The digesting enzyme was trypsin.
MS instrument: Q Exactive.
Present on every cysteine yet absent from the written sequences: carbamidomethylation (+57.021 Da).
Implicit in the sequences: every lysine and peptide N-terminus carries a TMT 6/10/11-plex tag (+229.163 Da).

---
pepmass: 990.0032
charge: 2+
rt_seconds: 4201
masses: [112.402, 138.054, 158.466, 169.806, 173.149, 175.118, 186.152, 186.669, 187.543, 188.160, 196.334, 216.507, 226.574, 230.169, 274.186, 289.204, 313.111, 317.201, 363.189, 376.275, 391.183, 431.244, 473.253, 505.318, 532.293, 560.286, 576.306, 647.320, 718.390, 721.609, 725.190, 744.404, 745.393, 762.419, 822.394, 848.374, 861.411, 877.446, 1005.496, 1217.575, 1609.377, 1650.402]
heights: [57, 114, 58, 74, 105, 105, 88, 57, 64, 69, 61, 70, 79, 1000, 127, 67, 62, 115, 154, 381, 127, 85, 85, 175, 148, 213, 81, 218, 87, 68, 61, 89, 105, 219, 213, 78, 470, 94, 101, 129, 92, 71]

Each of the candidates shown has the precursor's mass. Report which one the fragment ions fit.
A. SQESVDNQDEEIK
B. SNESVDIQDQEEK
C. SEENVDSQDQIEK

B, sequence SNESVDIQDQEEK. Count of matched b and y ions: 2 for A, 11 for B and 3 for C.

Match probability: 0.99
Peaks accounted for: [(230.17, "cleaved tag"), (289.20, "a1"), (317.20, "b1"), (376.28, "y1"), (431.24, "b2"), (505.32, "y2"), (532.29, "a3"), (560.29, "b3"), (647.32, "b4"), (744.40, "y4-H2O"), (745.39, "y4-NH3"), (762.42, "y4"), (861.41, "b6"), (877.45, "y5"), (1005.50, "y6"), (1217.58, "b9")]